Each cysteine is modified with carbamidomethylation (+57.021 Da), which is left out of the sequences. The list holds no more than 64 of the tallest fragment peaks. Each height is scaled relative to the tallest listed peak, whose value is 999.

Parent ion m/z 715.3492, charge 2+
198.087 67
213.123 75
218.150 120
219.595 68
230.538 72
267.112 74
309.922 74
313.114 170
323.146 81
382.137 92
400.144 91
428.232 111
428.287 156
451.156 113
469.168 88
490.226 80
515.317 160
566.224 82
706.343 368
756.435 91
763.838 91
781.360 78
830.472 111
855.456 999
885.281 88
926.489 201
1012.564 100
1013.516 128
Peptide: QSGGSSAPQDSPIAK
ID confidence: highly likely
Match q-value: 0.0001
Protein's organism: Chaetomium thermophilum
Residues whose order the peaks leave open: Q1-S5, P8-D10, P12-I13, A14-K15
Peak annotations: 198.09 (b2-H2O), 218.15 (y2), 313.11 (b4-NH3), 400.14 (b5-NH3), 428.23 (y8++), 428.29 (y4), 515.32 (y5), 706.34 (p-H2O++), 855.46 (y8), 926.49 (y9), 1013.52 (y10)

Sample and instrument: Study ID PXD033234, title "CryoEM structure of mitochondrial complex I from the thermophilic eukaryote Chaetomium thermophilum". Species sampled: Thermochaetoides thermophila. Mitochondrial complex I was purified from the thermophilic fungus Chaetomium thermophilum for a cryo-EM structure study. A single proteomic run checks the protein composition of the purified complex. Purified complex I reduced with TCEP, alkylated with IAA, digested on S-Trap, C18 desalted; nanoLC on 50 cm C18 column, 45 min gradient, Orbitrap Fusion Lumos data-dependent HCD. The sample: material: purified mitochondrial complex I. The digestion used trypsin. MS instrument: Orbitrap Fusion Lumos | fragmentation: HCD.